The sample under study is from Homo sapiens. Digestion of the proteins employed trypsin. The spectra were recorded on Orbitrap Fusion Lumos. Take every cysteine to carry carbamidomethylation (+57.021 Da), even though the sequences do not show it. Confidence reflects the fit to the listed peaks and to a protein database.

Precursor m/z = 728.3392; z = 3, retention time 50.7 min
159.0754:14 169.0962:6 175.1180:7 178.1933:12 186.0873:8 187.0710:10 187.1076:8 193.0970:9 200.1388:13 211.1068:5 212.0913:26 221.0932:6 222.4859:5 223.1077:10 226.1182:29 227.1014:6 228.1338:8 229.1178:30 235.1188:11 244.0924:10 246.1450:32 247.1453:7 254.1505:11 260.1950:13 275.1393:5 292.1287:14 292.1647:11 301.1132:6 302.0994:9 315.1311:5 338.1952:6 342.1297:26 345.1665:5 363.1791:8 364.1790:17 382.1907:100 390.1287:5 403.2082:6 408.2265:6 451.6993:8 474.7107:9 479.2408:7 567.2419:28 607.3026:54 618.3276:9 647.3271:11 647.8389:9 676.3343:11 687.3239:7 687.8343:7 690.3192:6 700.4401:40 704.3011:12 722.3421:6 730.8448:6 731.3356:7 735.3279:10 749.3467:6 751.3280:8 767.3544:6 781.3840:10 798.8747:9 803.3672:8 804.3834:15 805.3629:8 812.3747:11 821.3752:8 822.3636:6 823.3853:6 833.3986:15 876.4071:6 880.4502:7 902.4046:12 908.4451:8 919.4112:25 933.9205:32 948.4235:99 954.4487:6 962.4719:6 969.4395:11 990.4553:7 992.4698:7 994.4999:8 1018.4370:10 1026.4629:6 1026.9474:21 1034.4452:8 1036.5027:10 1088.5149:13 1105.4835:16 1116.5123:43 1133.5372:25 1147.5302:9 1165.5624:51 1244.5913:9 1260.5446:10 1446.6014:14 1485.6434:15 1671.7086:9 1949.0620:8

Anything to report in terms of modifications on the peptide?
No.

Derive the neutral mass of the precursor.
M = (m/z − 1.00728) × 3 = 2181.996 Da.

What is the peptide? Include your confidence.
LMHPQPEDPAKESYQDANL 0.99

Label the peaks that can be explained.
228.1338 (y2-H2O), 229.1178 (y2-NH3), 246.1450 (y2), 301.1132 (int(DAN)), 315.1311 (int(QDA)), 342.1297 (int(PED)), 363.1791 (int(HPQ)), 364.1790 (b3-H2O), 382.1907 (b3), 474.7107 (b8++), 479.2408 (b4), 567.2419 (int(PQPED)), 607.3026 (b5), 676.3343 (int(PAKESY)), 687.3239 (b12++), 722.3421 (parent-H2O+++), 730.8448 (b13++), 731.3356 (y13-H2O++), 803.3672 (b14-H2O++), 812.3747 (b14++), 833.3986 (b7), 876.4071 (b15++), 933.9205 (b16++), 948.4235 (b8), 969.4395 (b17++), 1026.4629 (b18++), 1026.9474 (y18-NH3++), 1088.5149 (a10), 1116.5123 (b10)

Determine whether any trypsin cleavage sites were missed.
1 (after K11).